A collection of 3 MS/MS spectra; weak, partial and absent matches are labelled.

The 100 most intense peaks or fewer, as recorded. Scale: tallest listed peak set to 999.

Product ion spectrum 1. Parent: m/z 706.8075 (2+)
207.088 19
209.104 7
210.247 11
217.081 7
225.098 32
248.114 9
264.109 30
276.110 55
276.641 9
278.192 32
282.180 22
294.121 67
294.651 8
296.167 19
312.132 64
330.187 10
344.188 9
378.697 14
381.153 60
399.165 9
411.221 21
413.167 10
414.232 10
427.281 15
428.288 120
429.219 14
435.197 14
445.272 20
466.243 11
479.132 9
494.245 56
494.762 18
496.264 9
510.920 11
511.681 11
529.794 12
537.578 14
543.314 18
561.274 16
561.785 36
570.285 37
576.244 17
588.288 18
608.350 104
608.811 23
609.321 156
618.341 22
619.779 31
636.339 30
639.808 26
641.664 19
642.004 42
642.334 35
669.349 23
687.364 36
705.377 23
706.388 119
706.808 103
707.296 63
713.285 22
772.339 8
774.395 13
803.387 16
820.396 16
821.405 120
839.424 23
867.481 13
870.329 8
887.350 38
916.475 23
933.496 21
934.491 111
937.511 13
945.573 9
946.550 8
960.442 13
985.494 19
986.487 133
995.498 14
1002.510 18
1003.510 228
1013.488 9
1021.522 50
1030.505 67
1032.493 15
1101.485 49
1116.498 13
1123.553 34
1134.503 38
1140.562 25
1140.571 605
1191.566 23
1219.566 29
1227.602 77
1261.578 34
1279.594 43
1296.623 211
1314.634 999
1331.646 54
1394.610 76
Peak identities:
- y2, 296.167
- y3, 428.288
- y4, 543.314
- y6, 821.405
- y7, 934.491
- y8, 1101.485
- y9++, 619.779
- b3, 312.132
- b4, 479.132
- y7-H2O, 916.475
- y8-H3PO4, 1003.510
- y9-H3PO4, 1140.571
- y10-H3PO4, 1227.602
- b3-H2O, 294.121
- b4-H3PO4, 381.153
- b8-H3PO4, 887.350
- b10-H3PO4, 1134.503
- prec++, 706.808
- internal-YDK[+4.0251], 411.221
Sequence: SSHS[+79.9663]LDYDK[+4.0251]DR[+6.0201] 0.99

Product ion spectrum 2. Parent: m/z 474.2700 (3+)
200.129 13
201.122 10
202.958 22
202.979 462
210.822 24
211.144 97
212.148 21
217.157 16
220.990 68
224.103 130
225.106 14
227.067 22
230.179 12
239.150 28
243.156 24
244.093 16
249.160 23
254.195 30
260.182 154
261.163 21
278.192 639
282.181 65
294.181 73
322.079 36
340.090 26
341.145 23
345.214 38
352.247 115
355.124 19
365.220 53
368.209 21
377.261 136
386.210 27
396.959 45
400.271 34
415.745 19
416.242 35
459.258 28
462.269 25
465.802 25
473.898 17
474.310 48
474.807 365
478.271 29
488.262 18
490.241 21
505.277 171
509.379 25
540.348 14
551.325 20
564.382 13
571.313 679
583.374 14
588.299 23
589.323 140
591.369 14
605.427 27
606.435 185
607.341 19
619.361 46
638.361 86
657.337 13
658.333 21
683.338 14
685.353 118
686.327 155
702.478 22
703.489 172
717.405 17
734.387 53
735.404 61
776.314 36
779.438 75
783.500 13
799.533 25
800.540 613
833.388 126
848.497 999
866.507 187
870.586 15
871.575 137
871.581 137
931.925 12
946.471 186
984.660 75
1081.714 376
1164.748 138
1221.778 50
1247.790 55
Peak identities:
- y3, 377.261
- y4, 509.379
- y5, 606.435
- y6, 703.489
- y6++, 352.247
- y7, 800.540
- y8, 871.575
- y9, 984.660
- y10, 1081.714
- b3, 340.090
- y11-H3PO4, 1164.748
- b3-H2O, 322.079
- internal-PLA, 282.181
Sequence: GTT[+79.9663]PLAPPPK[+4.0251]PVR[+6.0201] 0.65; GT[+79.9663]TPLAPPPK[+4.0251]PVR[+6.0201] 0.30

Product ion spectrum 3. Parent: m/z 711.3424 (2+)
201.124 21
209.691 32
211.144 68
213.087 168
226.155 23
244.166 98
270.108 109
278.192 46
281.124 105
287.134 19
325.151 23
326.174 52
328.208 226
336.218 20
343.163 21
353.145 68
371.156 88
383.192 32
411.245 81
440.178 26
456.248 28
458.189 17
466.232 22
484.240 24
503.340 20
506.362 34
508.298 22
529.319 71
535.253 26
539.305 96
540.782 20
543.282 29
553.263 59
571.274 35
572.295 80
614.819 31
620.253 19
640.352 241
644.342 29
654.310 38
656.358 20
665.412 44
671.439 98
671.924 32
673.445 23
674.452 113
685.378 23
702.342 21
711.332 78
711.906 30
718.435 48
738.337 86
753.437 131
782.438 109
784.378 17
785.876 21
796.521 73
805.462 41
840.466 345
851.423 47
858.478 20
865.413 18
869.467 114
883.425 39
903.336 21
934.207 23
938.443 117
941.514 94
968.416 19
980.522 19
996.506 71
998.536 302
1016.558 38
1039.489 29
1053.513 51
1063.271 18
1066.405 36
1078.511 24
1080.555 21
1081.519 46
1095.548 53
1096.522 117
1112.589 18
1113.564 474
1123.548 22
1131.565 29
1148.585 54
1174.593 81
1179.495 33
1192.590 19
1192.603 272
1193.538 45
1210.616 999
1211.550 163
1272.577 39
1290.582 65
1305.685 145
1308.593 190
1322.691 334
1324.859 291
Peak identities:
- y2, 328.208
- y5, 738.337
- y6, 851.423
- y7, 938.443
- y8, 1039.489
- y9, 1096.522
- y10, 1211.550
- y11, 1308.593
- b2, 211.144
- b3, 326.174
- b4, 383.192
- b5, 484.240
- b6, 571.274
- y3-H3PO4, 411.245
- y4-H3PO4, 539.305
- y4-NH3, 620.253
- y5-H3PO4, 640.352
- y6-H3PO4, 753.437
- y7-H3PO4, 840.466
- y8-H3PO4, 941.514
- y9-H3PO4, 998.536
- y9-H2O, 1078.511
- y10-H3PO4, 1113.564
- y10-H2O, 1193.538
- y11-H3PO4, 1210.616
- y11-H2O, 1290.582
- b5-H2O, 466.232
- b6-H2O, 553.263
- b10-H3PO4, 996.506
- a5, 456.248
- a6, 543.282
- prec-H2O++, 702.342
- prec++, 711.332
- internal-SL, 201.124
- internal-PD, 213.087
- internal-PDG, 270.108
- internal-PDGT, 371.156
- internal-PDGTS, 458.189
Sequence: LPDGTSLTQT[+79.9663]FR[+6.0201] 0.98

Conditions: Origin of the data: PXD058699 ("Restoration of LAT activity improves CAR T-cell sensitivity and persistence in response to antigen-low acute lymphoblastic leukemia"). Sample organism: Homo sapiens. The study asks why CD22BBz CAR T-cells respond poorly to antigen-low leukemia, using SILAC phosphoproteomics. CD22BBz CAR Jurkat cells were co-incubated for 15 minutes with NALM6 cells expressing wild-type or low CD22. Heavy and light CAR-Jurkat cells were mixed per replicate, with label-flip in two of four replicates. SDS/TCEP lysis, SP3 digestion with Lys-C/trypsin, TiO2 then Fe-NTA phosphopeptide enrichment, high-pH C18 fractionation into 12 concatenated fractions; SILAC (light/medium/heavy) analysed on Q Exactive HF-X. Digested with trypsin. The instrument was Q Exactive HF-X. Fragments with a clear isotope pattern were recalculated as singly charged ions.